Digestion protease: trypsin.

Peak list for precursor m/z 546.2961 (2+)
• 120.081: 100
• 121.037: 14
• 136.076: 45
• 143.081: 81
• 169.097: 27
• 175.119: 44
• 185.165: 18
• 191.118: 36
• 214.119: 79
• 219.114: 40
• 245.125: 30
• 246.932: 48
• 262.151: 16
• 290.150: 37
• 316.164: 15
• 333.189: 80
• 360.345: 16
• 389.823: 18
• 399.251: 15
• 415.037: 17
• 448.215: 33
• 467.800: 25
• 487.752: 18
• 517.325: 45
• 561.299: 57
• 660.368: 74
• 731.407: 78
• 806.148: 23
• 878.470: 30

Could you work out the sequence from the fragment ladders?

The precursor's neutral mass is 1090.578 Da, given m/z 546.2961 and charge 2+.

We read the y series from the C-terminus, starting from water plus a proton (19.018):
y1 175.119: +156.101 = R
y2 262.151: +87.032 = S
y3 333.189: +71.038 = A
y4 448.215: +115.026 = D
y5 561.299: +113.084 = L/I
y6 660.368: +99.069 = V
y7 731.407: +71.039 = A
y8 878.470: +147.063 = F
MH+ - last y ion: 213.11 = possibly G + R, or N + V

b series (read from the N-terminus; start 1.007, a proton):
b2 143.081: +142.074 = maybe A + A
b3 214.119: +71.038 = A

The steps fix [142.074]AFAVLDASR, where a mass stands for residues that they leave open. Any L could be I.

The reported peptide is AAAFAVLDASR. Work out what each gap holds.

AA weighs 142.074, for the gap of 142.074.
Its calculated mass is 1090.577 Da, and the precursor gives 1090.578.

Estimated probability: 0.99
What each peak is: imm F at 120.081 | b2 at 143.081 | y1 at 175.119 | internal AF-CO at 191.118 | b3 at 214.119 | internal AF at 219.114 | y2-NH3 at 245.125 | y2 at 262.151 | internal AAF at 290.150 | y3-NH3 at 316.164 | y3 at 333.189 | y4 at 448.215 | y5 at 561.299 | y6 at 660.368 | y7 at 731.407 | y8 at 878.470